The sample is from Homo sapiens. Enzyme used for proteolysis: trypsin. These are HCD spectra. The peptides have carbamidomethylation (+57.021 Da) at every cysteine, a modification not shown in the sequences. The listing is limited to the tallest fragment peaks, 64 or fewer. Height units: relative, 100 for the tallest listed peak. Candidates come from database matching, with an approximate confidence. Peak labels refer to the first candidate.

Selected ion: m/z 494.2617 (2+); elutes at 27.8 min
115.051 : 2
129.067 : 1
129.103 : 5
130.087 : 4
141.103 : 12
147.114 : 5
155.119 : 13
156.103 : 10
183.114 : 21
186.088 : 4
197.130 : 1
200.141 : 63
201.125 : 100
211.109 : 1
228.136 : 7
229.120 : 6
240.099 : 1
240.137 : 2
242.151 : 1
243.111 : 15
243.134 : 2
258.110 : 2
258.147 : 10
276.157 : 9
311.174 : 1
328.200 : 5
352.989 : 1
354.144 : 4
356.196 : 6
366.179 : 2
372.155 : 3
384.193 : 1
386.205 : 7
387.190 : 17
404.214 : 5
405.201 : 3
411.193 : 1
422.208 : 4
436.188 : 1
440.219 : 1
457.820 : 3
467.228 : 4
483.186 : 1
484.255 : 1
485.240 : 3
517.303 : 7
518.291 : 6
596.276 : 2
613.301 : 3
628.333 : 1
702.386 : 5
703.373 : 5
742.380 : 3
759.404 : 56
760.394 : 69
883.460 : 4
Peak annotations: 147.114 y1, 276.157 y2, 404.214 y3, 517.303 y4, 702.386 y6, 759.404 y7, 229.120 b2, 129.103 y1-H2O, 130.087 y1-NH3, 386.205 y3-H2O, 387.190 y3-NH3, 628.333 y5-NH3, 742.380 y7-NH3, 211.109 b2-H2O, 201.125 a2, 258.147 a3, 115.051 int(GG), 186.088 int(GQ), 228.136 int(IGG), 240.099 int(QE-H2O), 242.151 int(QI), 243.111 int(GGQ), 258.110 int(QE), 356.196 int(IGGQ)
Likeliest peptide: N[+0.9840]IGGQIQEK
Confidence: 50%
Runners-up: NIGGQ[+0.9840]IQEK [45%]
Localization is not certain.
Source protein: Protein unc-45 homolog A (UNC45A, Q9H3U1)
Precursor neutral mass: 986.509 Da